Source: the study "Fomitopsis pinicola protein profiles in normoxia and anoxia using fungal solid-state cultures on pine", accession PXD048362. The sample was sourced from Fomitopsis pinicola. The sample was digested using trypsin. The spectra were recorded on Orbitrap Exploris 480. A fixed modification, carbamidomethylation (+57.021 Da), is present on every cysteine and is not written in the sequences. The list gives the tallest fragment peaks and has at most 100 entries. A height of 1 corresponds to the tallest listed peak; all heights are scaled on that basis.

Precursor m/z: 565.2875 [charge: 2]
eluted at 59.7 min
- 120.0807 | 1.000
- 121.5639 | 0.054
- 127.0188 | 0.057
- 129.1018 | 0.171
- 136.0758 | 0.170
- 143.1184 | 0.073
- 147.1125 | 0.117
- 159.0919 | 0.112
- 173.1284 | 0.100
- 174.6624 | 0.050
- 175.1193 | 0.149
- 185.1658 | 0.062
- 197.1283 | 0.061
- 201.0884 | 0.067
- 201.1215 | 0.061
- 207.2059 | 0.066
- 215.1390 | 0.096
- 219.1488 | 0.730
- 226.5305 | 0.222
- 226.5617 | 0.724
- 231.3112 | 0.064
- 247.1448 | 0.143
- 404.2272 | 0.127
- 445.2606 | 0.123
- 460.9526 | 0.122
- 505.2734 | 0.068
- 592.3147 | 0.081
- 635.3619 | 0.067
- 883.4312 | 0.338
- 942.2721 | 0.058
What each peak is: y1 +K 147.1125, y3 +WA 404.2272, y4 +T 505.2734, y5 +S 592.3147, y8 +GSF 883.4312, b2 +FV 247.1448, y1-H2O 129.1018, y2-NH3 201.1215, a2 219.1488, immonium F 120.0807, immonium W 159.0919
Shortlist:
1. FVGSFSTWAK (99%)
Precursor error: +0.0 ppm | Explained intensity: 55% | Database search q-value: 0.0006 | Protein: Uncharacterized protein (DAEQUDRAFT_730553, A0A165MWB1) | Order not fixed by the main ion series: F1-V2, G3-F5, W8-A9